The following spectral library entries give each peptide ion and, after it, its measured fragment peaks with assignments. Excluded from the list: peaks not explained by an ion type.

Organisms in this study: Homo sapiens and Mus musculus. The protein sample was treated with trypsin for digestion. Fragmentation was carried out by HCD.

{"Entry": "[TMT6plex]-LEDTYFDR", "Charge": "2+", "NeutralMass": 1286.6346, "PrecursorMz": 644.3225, "peak_mz": [120.080, 136.075, 158.092, 175.119, 230.170, 273.119, 315.260, 343.255, 420.189, 472.298, 587.327, 688.375, 701.329, 816.359, 823.446, 851.439, 945.403, 1113.529], "rel_int": [241, 275, 106, 1000, 767, 144, 153, 156, 111, 152, 534, 383, 534, 108, 129, 271, 166, 266], "ion": ["imm F", "imm Y", "y1-NH3", "y1", "intact tag", "y2-NH3", "a1", "b1", "y3-NH3", "b2", "b3", "b4", "y5", "y6", "a5", "b5", "y7", "b7"]}
Confidence in the match: firm, 99%

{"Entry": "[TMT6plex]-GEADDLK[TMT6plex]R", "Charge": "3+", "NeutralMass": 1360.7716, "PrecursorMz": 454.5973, "peak_mz": [112.087, 158.092, 175.119, 230.170, 287.190, 323.234, 372.233, 380.747, 388.238, 416.234, 459.276, 471.349, 473.779, 487.269, 515.349, 602.303, 717.323, 830.404], "rel_int": [80, 181, 803, 881, 59, 1000, 72, 683, 105, 288, 67, 66, 160, 155, 207, 590, 778, 46], "ion": ["imm R-NH3", "y1-NH3", "y1", "intact tag", "b1", "y3++", "y4-NH3++", "y4++", "a2", "b2", "a3", "int. LK[TMT6plex]", "y6++", "b3", "y2-NH3", "b4", "b5", "b6"]}
Confidence in the match: firm, 99%

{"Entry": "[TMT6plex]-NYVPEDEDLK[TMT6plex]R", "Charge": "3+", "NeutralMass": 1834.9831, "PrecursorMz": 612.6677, "peak_mz": [136.076, 158.093, 175.119, 227.104, 230.170, 316.218, 323.234, 342.129, 344.213, 380.748, 436.265, 445.269, 479.282, 502.781, 507.276, 515.349, 578.350, 586.198, 606.344, 606.997, 615.830, 616.332, 628.434, 645.463, 665.364, 665.867, 947.463, 1191.534, 1192.539, 1213.622, 1230.649, 1231.648], "rel_int": [127, 86, 529, 93, 1000, 95, 904, 117, 561, 278, 62, 939, 273, 282, 965, 112, 176, 85, 953, 69, 384, 426, 77, 103, 96, 141, 233, 126, 138, 80, 371, 465], "ion": ["imm Y", "y1-NH3", "y1", "int. PE", "intact tag", "a1", "y3++", "int. PED", "b1", "y4++", "y5-H2O++", "y5++", "a2", "y6++", "b2", "y2-NH3", "a3", "int. PEDED", "b3", "parent-NH3+++", "y8++", "y8++ M+1", "y3-NH3", "y3", "y9++", "y9++ M+1", "b6", "b8", "b8 M+1", "y8-NH3", "y8", "y8 M+1"]}
Confidence in the match: firm, 99%

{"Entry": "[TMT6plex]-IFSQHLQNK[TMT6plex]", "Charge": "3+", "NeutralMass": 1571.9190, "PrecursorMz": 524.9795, "peak_mz": [110.071, 120.081, 223.156, 230.170, 242.150, 251.150, 315.259, 343.254, 376.275, 412.732, 413.227, 421.739, 434.763, 473.296, 478.281, 490.319, 519.305, 542.311, 549.356, 559.343, 577.353, 600.363, 601.350, 615.843, 618.376, 677.416, 687.401, 705.412, 714.437, 731.459, 814.475, 842.468, 868.520, 955.559], "rel_int": [774, 36, 43, 489, 27, 64, 74, 138, 273, 24, 63, 371, 66, 37, 77, 557, 46, 47, 33, 72, 227, 69, 249, 23, 615, 208, 179, 1000, 31, 301, 52, 117, 40, 22], "ion": ["imm H", "imm F", "int. HL-CO", "intact tag", "int. LQ", "int. HL", "a1", "b1", "y1", "b5-H2O++", "b5-NH3++", "b5++", "y5++", "y2-NH3", "b6++", "b2", "parent-NH3+++", "b7++", "a3", "b3-H2O", "b3", "y3-H2O", "y3-NH3", "y8++", "y3", "a4", "b4-H2O", "b4", "y4-NH3", "y4", "a5", "b5", "y5", "b6"]}
Confidence in the match: firm, 99%

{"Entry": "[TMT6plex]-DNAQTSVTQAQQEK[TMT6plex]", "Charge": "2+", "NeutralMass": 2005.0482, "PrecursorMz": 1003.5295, "peak_mz": [230.170, 345.197, 376.275, 459.241, 502.275, 505.316, 530.276, 633.372, 658.338, 741.372, 759.376, 832.465, 846.401, 995.021, 1061.565, 1174.581, 1247.684], "rel_int": [1000, 511, 935, 682, 285, 553, 572, 345, 606, 303, 432, 375, 527, 475, 454, 392, 398], "ion": ["intact tag", "b1", "y1", "b2", "a3", "y2", "b3", "y3", "b4", "b5-H2O", "b5", "y5", "b6", "parent-NH3++", "y7", "b9", "y9"]}
Confidence in the match: firm, 99%

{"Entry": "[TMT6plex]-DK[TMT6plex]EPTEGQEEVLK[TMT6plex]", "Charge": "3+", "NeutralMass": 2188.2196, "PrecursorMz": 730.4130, "peak_mz": [186.086, 230.170, 345.197, 351.731, 376.276, 416.253, 464.779, 489.360, 506.299, 515.303, 579.824, 588.428, 608.336, 672.365, 717.472, 724.410, 736.886, 792.402, 801.407, 831.496, 846.514, 850.940, 907.484, 923.023, 957.549, 974.569, 1031.593, 1158.634, 1160.635, 1215.654, 1358.735], "rel_int": [46, 604, 233, 66, 1000, 448, 77, 647, 65, 209, 494, 379, 264, 428, 355, 206, 536, 66, 809, 175, 262, 243, 91, 151, 46, 53, 229, 63, 58, 62, 161], "ion": ["int. GQ", "intact tag", "b1", "b2++", "y1", "b3++", "b4++", "y2", "b5-H2O++", "b5++", "b6++", "y3", "b7++", "b8++", "y4", "parent-H2O+++", "b9++", "b10-H2O++", "b10++", "b3", "y5", "b11++", "b12++", "y12++", "y6-NH3", "y6", "y7", "b6", "y8", "b7", "y10"]}
Confidence in the match: firm, 99%